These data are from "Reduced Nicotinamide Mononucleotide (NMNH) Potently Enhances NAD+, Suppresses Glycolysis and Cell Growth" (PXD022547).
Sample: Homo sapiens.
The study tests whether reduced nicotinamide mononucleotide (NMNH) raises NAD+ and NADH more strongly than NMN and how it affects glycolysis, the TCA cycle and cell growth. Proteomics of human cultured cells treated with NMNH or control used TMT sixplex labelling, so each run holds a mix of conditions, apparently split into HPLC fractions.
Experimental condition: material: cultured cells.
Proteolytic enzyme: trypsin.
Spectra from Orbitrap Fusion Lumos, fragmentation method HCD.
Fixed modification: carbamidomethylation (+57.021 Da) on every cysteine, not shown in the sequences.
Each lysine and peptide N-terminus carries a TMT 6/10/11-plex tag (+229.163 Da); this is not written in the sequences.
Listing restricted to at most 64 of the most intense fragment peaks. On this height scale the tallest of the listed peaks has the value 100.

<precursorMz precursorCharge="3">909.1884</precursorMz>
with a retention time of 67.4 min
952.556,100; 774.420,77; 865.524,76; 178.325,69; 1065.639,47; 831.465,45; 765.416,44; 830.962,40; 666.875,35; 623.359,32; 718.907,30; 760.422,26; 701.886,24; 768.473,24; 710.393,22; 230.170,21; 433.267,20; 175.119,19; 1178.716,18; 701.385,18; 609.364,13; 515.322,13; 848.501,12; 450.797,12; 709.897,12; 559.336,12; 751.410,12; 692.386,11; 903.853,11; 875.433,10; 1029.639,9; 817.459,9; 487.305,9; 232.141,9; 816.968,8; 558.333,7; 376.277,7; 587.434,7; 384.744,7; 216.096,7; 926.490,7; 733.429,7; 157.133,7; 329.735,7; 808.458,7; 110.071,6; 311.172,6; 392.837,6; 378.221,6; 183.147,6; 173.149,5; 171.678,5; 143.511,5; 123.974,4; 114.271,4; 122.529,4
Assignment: KALEESESSQLISPPLAQAIR (confidence 99%)
Modifications: only the fixed ones | Molecular formula: C114[13C]8H207N29[15N]2O38 | Theoretical neutral mass: 2724.5427 Da | Precursor mass error: +0.2 ppm | Intensity explained: 70% | Cleavages seen: 15 of 20 | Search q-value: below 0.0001 | Measured neutral mass: 2724.543 Da | Order taken from the database: L3-E4, S6-E7, P15-L16, Q18-I20
Matched peaks:
y1: 175.119
internal SQ: 216.096
tag ion: 230.170
b2^2+: 329.735
y7^2+: 384.744
y8^2+: 433.267
b4^2+: 450.797
y4: 487.305
b5^2+: 515.322
y5: 558.333
b1: 587.434
b7^2+: 623.359
b8^2+: 666.875
b9-H2O^2+: 701.385
b9-NH3^2+: 701.886
b9^2+: 710.393
b10-H2O^2+: 765.416
y7: 768.473
b10^2+: 774.420
b11^2+: 830.962
b11^2+ isotope: 831.465
y8-NH3: 848.501
y8: 865.524
y9: 952.556
b5: 1029.639
y10: 1065.639
y11: 1178.716